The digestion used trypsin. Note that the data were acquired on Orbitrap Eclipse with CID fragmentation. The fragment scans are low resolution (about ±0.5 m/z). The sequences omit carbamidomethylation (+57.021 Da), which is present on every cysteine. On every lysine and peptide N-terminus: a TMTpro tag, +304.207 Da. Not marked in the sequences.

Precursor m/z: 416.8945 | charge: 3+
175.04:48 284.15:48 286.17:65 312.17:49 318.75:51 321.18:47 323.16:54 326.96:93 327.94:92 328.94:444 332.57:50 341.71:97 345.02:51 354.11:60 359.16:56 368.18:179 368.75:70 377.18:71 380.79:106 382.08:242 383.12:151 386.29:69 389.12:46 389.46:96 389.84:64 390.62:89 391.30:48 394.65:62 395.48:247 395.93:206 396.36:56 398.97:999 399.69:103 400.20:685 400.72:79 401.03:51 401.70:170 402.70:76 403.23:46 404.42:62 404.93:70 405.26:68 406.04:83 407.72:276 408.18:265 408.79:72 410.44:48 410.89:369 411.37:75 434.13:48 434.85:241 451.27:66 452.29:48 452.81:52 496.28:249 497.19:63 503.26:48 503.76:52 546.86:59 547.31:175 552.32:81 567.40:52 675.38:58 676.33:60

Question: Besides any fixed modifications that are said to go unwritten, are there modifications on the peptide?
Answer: Yes. The peptide carries the following: oxidation on M2.

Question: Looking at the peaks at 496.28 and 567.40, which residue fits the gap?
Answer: The observed gap, 71.12, agrees with the residue mass of alanine (A), 71.04.

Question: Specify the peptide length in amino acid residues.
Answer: 8 residues.

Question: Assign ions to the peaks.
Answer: y1 175.04, y2 312.17, b4-H2O++ 368.18, y7++ 408.18, prec-H2O+++ 410.89, y4 496.28, y4 13C 497.19, y5 567.40

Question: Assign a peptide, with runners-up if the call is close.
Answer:
1. EM[Oxidation]TALAHR, probability 99%

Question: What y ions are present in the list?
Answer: y1, y2, y4, y5 and y7.

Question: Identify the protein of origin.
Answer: cysteine desulfurase (KY5_2745, A0A291Q8G7), residues 219 to 226.

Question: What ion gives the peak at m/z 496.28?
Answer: The ion y4 gives the peak at m/z 496.28; it corresponds to the last 4 residues (LAHR), charge 1+.